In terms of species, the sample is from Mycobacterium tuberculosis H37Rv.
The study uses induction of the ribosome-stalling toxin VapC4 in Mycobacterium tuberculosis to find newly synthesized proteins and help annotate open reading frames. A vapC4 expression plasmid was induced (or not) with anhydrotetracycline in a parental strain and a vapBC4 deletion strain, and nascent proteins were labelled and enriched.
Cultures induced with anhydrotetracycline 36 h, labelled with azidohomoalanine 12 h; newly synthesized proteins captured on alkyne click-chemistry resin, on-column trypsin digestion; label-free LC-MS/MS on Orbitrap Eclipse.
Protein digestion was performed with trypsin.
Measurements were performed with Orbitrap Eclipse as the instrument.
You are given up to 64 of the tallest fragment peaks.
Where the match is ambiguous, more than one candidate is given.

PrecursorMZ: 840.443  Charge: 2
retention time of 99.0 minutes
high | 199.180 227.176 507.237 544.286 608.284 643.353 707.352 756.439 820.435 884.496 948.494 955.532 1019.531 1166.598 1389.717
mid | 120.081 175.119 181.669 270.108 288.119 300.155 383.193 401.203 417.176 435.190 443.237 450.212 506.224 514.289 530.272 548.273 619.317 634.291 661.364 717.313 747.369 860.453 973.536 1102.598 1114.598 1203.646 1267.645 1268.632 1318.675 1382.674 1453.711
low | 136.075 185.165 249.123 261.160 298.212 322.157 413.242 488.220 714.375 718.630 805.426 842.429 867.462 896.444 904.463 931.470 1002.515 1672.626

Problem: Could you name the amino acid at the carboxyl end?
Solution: Arginine (R)

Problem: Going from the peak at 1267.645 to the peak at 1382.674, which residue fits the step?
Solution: The gap is 115.029, which matches aspartate (D), residue mass 115.027.

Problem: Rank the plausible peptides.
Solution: IIADTFAQLVTGQM[Oxidation]R
Assignment confidence: 99%

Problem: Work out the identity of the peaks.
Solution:
* 199.180 = a2
* 1019.531 = y9
* 608.284 = y5
* 707.352 = y6
* 955.532 = b9-H2O
* 948.494 = y8
* 820.435 = y7
* 227.176 = b2
* 507.237 = y4
* 1166.598 = y10
* 643.353 = y6-CH4SO
* 756.439 = y7-CH4SO
* 884.496 = y8-CH4SO
* 544.286 = y5-CH4SO
* 1389.717 = y13-CH4SO
* 1102.598 = y10-CH4SO
* 1453.711 = y13
* 1267.645 = y11
* 443.237 = y4-CH4SO
* 1318.675 = y12-CH4SO
* 1203.646 = y11-CH4SO
* 288.119 = internal ADT
* 435.190 = internal ADTF
* 1382.674 = y12
* 120.081 = immonium F
* 860.453 = b8
* 175.119 = y1
* 514.289 = b5
* 270.108 = internal ADT-H2O
* 300.155 = internal IAD
* 973.536 = b9
* 450.212 = y3
* 401.203 = internal IADT
* 249.123 = internal TF
* 298.212 = b3
* 931.470 = y8-NH3
* 413.242 = b4
* 1002.515 = y9-NH3
* 322.157 = y2

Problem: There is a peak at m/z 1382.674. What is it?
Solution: m/z: 1382.674 | Ion: y12 | Description: the last 12 residues (DTFAQLVTGQMR), charge 1+

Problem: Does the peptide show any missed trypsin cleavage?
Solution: None.